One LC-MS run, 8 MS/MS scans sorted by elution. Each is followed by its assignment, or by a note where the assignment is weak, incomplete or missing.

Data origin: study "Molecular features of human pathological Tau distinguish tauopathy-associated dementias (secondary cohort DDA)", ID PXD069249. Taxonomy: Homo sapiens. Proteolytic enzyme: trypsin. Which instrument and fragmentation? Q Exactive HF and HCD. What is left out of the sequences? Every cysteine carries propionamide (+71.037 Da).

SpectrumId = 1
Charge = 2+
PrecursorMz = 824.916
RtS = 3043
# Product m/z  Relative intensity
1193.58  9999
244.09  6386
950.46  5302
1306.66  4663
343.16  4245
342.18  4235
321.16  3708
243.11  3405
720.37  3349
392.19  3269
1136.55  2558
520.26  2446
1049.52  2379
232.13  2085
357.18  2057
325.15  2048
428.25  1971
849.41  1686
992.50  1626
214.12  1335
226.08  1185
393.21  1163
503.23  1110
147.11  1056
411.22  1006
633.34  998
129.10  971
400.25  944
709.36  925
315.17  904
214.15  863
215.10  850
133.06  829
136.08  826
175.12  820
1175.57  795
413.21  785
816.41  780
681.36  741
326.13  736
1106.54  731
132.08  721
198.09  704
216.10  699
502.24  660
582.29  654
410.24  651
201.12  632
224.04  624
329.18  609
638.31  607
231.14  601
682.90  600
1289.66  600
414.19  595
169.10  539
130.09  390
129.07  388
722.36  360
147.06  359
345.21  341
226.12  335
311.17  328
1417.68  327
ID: VN[+0.9840]QIGSVTESIQACK
Match confidence: 50%
Lower-ranked matches: VNQ[+0.9840]IGSVTESLQACK 40%; VNQ[+0.9840]IGSVTESIQACK 10%
Fragment assignments, taking the likeliest candidate:
ion	m/z
y1-H2O	129.10
y1-NH3	130.09
y1	147.11
int VT	201.12
b2	215.10
int N[+0.9840]Q-CO	216.10
int N[+0.9840]Q	244.09
int SIQ-H2O	311.17
a3	315.17
y2	321.16
b3-H2O	325.15
b3-NH3	326.13
int SIQ	329.18
b3	343.16
int N[+0.9840]QI	357.18
y3	392.19
int N[+0.9840]QIG	414.19
y4-H2O	502.24
y4-NH3	503.23
y4	520.26
b6-H2O	582.29
y5	633.34
b7-H2O	681.36
y13-NH3^2	709.36
y6	720.37
y7	849.41
y8	950.46
y9	1049.52
y10	1136.55
y11-H2O	1175.57
y11	1193.58
y12	1306.66
y13-NH3	1417.68

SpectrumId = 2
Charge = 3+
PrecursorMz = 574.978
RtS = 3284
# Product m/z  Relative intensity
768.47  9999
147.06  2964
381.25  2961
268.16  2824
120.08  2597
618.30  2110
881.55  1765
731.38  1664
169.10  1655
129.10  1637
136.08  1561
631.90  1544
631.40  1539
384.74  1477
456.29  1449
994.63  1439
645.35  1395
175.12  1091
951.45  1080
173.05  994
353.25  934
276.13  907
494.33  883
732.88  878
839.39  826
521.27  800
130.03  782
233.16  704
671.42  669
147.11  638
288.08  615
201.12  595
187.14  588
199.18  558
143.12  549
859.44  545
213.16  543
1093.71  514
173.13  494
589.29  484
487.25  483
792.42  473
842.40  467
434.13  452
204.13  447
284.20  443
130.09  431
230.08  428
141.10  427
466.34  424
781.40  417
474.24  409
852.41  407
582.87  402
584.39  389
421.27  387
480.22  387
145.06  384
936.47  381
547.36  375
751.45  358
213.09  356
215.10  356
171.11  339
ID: DGDCPAVLIPSKPLAR
Match confidence: 99%
Lower-ranked matches: nothing close
Order not fixed by the main ion series: D1-G2, P13-A15
Fragment assignments:
ion	m/z
a2	145.06
b2	173.05
y1	175.12
int PAV	268.16
int AVL	284.20
b3	288.08
int PAVL	381.25
y7^2	384.74
y4	456.29
int PAVLI	494.33
y10^2	547.36
y11^2	582.87
y5	584.39
y12^2	631.40
y12^2+i	631.90
y6	671.42
y7-NH3	751.45
y7	768.47
y8	881.55
y9	994.63
y10	1093.71

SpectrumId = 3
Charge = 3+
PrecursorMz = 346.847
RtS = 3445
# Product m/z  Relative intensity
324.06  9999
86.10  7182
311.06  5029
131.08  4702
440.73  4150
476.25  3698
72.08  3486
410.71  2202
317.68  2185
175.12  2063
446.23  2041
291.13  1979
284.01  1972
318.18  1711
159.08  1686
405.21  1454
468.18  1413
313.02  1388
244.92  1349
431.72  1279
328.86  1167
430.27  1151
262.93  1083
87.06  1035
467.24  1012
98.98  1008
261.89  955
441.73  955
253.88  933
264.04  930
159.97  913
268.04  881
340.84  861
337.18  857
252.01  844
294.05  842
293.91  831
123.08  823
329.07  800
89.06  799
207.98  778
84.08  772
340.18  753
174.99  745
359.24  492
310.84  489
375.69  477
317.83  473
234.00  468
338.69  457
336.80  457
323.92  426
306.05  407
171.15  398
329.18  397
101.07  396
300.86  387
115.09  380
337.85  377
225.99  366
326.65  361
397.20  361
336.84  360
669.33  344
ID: SAADIIALAR with a calcium ion in place of two protons (+37.947 Da) (unlocalised)
Match confidence: 90%
Lower-ranked matches: nothing close
Fragment assignments:
ion	m/z
Imm-L/I	86.10
a2	131.08
b2	159.08
y1	175.12
y9^3	317.83
p-H2O^3	340.84
y3	359.24
y7^2	405.21
y4	430.27
y8-H2O^2	431.72
y8^2	440.73
y9-H2O^2	467.24
y9^2	476.25

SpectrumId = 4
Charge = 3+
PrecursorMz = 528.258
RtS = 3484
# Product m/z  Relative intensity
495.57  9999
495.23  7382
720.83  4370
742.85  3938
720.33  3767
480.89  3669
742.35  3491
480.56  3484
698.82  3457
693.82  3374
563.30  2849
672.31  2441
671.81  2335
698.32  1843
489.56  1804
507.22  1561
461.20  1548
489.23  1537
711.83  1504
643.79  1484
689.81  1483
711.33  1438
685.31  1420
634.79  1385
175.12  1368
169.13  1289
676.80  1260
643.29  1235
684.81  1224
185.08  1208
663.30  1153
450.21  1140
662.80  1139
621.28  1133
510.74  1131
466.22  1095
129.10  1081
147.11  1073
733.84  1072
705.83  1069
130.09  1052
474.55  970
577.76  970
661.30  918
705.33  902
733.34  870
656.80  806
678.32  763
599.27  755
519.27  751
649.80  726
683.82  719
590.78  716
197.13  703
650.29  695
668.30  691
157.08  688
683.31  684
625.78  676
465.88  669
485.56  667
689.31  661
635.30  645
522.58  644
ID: VPTANVSVVDLTCR with a calcium ion in place of two protons (+37.947 Da); the site is not settled
Match confidence: 40%
Lower-ranked matches: nothing close
Fragment assignments:
ion	m/z
a2	169.13
y1	175.12
b2	197.13
y3	450.21
y13^3	495.23
y13^3+i	495.57
p-NH3^3	522.58
y4	563.30
y10-NH3^2	599.27
y11-NH3^2	634.79
y12-H2O^2	684.81
y12-H2O^2+i	685.31
y12^2	693.82
y13-H2O^2	733.34
y13-NH3^2	733.84
y13^2	742.35
y13^2+i	742.85

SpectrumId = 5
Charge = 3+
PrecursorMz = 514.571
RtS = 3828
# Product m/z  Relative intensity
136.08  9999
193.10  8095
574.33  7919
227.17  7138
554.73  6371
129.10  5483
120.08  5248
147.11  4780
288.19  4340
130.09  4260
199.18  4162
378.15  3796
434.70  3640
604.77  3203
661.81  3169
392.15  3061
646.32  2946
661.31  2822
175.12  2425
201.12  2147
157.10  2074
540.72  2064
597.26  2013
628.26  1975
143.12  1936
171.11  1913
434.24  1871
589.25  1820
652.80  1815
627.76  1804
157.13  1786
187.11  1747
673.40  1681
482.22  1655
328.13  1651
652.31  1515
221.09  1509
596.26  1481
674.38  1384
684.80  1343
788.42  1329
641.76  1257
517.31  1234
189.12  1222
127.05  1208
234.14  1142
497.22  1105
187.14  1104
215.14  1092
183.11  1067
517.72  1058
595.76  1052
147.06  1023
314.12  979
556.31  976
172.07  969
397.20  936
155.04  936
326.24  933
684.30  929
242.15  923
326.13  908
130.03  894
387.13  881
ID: GYLGPEQLPDCLK and a calcium ion in place of two protons (+37.947 Da), position not fixed by the fragments
Match confidence: 40%
Lower-ranked matches: nothing close
Fragment assignments:
ion	m/z
y1-H2O	129.10
y1-NH3	130.09
Imm-Y	136.08
y1	147.11
a2	193.10
b2	221.09
int PDC	387.13
y3	434.24
y10-H2O^2	595.76
y10-H2O^2+i	596.26
y10^2	604.77
y5	646.32
y11-H2O^2	652.31
y11-NH3^2	652.80
y11^2	661.31
y11^2+i	661.81

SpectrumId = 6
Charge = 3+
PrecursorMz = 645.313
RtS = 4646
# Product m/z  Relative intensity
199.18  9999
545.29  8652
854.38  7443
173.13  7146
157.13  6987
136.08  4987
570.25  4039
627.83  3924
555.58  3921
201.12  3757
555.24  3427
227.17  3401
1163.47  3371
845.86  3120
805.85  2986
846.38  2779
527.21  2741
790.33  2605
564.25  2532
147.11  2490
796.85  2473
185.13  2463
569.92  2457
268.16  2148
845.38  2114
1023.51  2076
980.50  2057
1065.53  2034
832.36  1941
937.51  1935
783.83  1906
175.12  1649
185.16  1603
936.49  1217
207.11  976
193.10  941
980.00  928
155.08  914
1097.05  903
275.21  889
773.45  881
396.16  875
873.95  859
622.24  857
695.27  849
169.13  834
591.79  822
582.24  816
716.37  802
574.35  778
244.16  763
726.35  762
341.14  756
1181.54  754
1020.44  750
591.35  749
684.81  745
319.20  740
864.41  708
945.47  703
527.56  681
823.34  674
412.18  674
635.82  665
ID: IIPGADADVVVWDPEATK + a calcium ion in place of two protons (+37.947 Da) (site open)
Match confidence: 40%
Lower-ranked matches: nothing close
Fragment assignments:
ion	m/z
y1	147.11
a2	199.18
b2	227.17
int IPG	268.16
y3	319.20
int PGAD	341.14
int PGADA	412.18
y5	545.29
y16^3	569.92
y16^3+i	570.25
y15-H2O^2	796.85
y15^2	805.85
y16-H2O^2	845.38
y16-NH3^2	845.86
y16^2	854.38
y8	945.47

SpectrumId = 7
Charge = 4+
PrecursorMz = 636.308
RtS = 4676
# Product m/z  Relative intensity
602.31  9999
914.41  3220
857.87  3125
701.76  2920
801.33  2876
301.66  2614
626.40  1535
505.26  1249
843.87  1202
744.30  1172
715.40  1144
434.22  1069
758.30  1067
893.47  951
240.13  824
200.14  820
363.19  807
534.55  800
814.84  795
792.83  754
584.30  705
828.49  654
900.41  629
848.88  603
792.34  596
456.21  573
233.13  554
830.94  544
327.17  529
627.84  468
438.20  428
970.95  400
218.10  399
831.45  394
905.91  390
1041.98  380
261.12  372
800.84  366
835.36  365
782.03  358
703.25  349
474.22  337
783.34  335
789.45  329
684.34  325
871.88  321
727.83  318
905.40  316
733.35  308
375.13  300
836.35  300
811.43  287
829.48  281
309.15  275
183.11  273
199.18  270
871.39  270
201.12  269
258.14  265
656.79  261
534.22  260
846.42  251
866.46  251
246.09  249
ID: AKPYEGSILEADCDILIPAASEK and a calcium ion in place of two protons (+37.947 Da), position not fixed by the fragments
Match confidence: 90%
Lower-ranked matches: nothing close
Fragment assignments:
ion	m/z
b2-NH3	183.11
b2	200.14
int SI	201.12
int PY-CO	233.13
int PAA	240.13
y2-H2O	258.14
int PY	261.12
y6^2	301.66
int PAAS	327.17
y3	363.19
y4	434.22
int PAASE	456.21
y5	505.26
y6-H2O	584.30
y6	602.31
b12^2	656.79
y7	715.40
y13^2	727.83
b7	733.35
y14-H2O^2	783.34
y14^2	792.34
b14^2	801.33
y8	828.49
b8	846.42
y15^2	848.88
b15^2	857.87
b16-H2O^2	905.40
b16-H2O^2+i	905.91
b16^2	914.41
b17^2	970.95
y19^2	1041.98

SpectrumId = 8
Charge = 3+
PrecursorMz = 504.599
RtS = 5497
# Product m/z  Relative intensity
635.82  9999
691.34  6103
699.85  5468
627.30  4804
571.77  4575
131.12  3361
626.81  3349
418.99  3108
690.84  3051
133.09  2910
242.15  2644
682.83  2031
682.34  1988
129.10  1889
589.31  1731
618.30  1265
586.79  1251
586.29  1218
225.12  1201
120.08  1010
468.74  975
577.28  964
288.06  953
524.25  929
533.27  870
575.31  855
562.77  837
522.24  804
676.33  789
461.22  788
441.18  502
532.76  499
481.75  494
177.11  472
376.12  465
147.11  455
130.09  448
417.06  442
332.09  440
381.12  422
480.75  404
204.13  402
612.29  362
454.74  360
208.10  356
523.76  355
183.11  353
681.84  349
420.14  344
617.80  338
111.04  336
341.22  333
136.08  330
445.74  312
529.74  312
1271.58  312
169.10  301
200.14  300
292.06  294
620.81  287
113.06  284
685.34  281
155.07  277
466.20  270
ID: IQVLGSLVSLEMGK and a calcium ion in place of two protons (+37.947 Da), position not fixed by the fragments
Match confidence: 40%
Lower-ranked matches: nothing close
Fragment assignments:
ion	m/z
y1-H2O	129.10
y1-NH3	130.09
y1	147.11
y2	204.13
b2-NH3	225.12
b2	242.15
b3	341.22
y10^2	529.74
y11-H2O^2	577.28
y11^2	586.29
y11^2+i	586.79
y12-H2O^2	626.81
y12-NH3^2	627.30
y12^2	635.82
y13-H2O^2	690.84
y13-NH3^2	691.34
y13^2	699.85